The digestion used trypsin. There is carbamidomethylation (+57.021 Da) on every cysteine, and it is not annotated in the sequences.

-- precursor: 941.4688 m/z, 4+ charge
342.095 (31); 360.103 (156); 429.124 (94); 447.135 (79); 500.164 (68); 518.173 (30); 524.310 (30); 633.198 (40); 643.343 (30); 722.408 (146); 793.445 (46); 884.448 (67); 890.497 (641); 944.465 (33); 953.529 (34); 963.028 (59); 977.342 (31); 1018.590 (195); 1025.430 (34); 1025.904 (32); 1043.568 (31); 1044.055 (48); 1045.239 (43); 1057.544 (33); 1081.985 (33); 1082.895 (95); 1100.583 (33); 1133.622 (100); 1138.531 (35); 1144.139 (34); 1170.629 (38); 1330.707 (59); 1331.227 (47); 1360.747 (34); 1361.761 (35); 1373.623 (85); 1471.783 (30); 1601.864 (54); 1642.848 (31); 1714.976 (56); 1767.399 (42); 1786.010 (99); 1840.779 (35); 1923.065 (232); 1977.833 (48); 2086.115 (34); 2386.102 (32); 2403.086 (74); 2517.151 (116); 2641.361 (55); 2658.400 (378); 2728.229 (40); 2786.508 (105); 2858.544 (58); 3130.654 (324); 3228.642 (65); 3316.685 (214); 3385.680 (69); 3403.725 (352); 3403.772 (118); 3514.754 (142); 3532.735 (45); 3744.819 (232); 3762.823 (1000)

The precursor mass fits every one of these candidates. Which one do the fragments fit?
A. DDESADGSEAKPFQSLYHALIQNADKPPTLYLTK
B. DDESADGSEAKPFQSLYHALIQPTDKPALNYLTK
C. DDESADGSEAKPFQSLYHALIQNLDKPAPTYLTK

Candidate C: DDESADGSEAKPFQSLYHALIQNLDKPAPTYLTK. How many b and y ions match? 23 for A, 22 for B and 26 for C.

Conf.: very strong
Annotation: [(342.095, "b3-H2O"), (360.103, "b3"), (429.124, "b4-H2O"), (447.135, "b4"), (500.164, "b5-H2O"), (518.173, "b5"), (524.310, "y4"), (633.198, "b6"), (643.343, "int(PAPTYL)"), (722.408, "y6"), (793.445, "y7"), (890.497, "y8"), (953.529, "y17-NH3 2+"), (977.342, "b10"), (1018.590, "y9"), (1043.568, "y18 2+"), (1133.622, "y10"), (1360.747, "y12"), (1361.761, "y12 M+1"), (1471.783, "y13-NH3"), (1714.976, "y15"), (1786.010, "y16"), (1840.779, "b17"), (1923.065, "y17"), (1977.833, "b18"), (2086.115, "y18"), (2386.102, "b22-NH3"), (2403.086, "b22"), (2517.151, "b23"), (2658.400, "y23"), (2728.229, "b25-NH3"), (2786.508, "y24"), (3130.654, "y28"), (3228.642, "y29-NH3"), (3316.685, "y30"), (3403.772, "y31"), (3514.754, "y32-H2O"), (3762.823, "parent")]